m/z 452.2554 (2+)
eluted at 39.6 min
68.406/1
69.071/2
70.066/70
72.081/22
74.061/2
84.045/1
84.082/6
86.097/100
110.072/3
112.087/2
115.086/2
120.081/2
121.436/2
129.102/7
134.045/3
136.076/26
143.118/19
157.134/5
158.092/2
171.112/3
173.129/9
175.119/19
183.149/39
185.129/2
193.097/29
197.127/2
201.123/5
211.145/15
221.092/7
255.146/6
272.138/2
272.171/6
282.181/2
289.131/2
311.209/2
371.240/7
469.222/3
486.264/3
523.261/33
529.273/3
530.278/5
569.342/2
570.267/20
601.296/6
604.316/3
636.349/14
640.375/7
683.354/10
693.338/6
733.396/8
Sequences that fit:
- GLPLAYNR 0.95
Mods: none
Calculated mass: 902.4974 Da
Explained intensity: 65%
Bonds covered: 4 of 7
Residues the ladder does not order: G1-L2, A5-N7
Identified fragments: 70.066 (P immonium), 86.097 (L/I immonium), 112.087 (R-NH3 immonium), 136.076 (Y immonium), 143.118 (a2), 157.134 (int LA-CO), 158.092 (y1-NH3), 171.112 (b2), 175.119 (y1), 183.149 (int LP-CO), 185.129 (int LA), 211.145 (int LP), 272.138 (y2-NH3), 282.181 (int PLA), 523.261 (y4), 636.349 (y5), 733.396 (y6)
Another precursor seems to contribute: IREGIAIDDVPR [z=3] - 272.171 (y2), 371.240 (y3), 486.264 (y4), 569.342 (b5), 601.296 (y5), 640.375 (b6)

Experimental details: Sample species: Microbacterium sp. Recorded for this sample: strain: HG3. Cleavage enzyme: trypsin. Instrument: Q Exactive HF.